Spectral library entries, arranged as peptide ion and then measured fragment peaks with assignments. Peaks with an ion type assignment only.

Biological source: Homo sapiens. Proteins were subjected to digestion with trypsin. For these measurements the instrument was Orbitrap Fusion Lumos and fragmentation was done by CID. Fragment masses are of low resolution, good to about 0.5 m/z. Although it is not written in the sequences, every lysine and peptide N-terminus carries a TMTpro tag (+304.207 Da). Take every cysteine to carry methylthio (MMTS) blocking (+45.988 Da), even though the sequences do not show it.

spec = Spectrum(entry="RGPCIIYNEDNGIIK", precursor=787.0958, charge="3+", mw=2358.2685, mz=[451.31, 452.21, 461.27, 495.82, 564.40, 565.42, 577.48, 634.48, 677.48, 699.05, 734.50, 735.48, 756.50, 813.74, 842.24, 848.55, 898.43, 955.26, 963.55, 964.40, 990.48, 1153.59, 1154.58, 1206.64], intensity=[52.73, 8.50, 4.87, 5.01, 100.00, 25.78, 10.60, 16.71, 11.78, 32.13, 22.05, 4.97, 57.96, 38.96, 53.71, 27.00, 51.81, 53.42, 16.96, 5.88, 6.73, 5.89, 4.90, 5.46], label=["y1", "y1 13C", "b1", "b6++", "y2", "y2 13C", "b7++", "b8++", "y3", "b9++", "y4", "y4 13C", "b10++", "b11++", "b12++", "y5", "b13++", "b14++", "y6", "y6 13C", "b6", "b7", "b7 13C", "y8"])
Confidence: 99%